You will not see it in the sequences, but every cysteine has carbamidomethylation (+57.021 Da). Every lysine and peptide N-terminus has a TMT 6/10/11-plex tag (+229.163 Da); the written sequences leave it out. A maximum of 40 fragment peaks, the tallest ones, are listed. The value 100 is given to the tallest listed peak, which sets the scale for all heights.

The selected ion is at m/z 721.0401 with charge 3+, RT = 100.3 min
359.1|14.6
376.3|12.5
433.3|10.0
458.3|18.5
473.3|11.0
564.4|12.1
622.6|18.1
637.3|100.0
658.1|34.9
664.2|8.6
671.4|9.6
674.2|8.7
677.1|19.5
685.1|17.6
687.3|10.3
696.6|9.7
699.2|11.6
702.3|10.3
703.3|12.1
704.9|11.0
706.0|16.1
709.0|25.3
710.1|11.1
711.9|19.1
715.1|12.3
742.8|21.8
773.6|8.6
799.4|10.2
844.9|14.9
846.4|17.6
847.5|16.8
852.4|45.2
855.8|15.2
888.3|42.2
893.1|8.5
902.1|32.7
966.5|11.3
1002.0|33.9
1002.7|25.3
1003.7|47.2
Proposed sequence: EVPFADLSNMEIGMK and a sodium ion in place of a proton (+21.982 Da), position not fixed by the fragments [strong]
Protein match: Scaffold protein ILK (Ilk, O55222) | Protein's organism: Mus musculus
Interpreted peaks: 359.1 (b1+), 376.3 (y1+), 458.3 (b2+), 564.4 (y3+), 637.3 (y9++), 702.3 (b4+), 715.1 (precursor-H2O+++), 742.8 (b11++), 773.6 (b5+), 799.4 (b12++), 852.4 (y13++), 888.3 (b6+), 902.1 (y14++)

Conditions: organism=Mus musculus. Sample conditions: material: liver; strain: Collaborative Cross inbred strains (mixed); mixed: 10 Collaborative Cross mice of both sexes plus pooled reference channel. Digestion protease: trypsin. Instrument: Orbitrap Fusion Lumos (fragmentation by CID). MS2 resolution: low (0.5 m/z tolerance).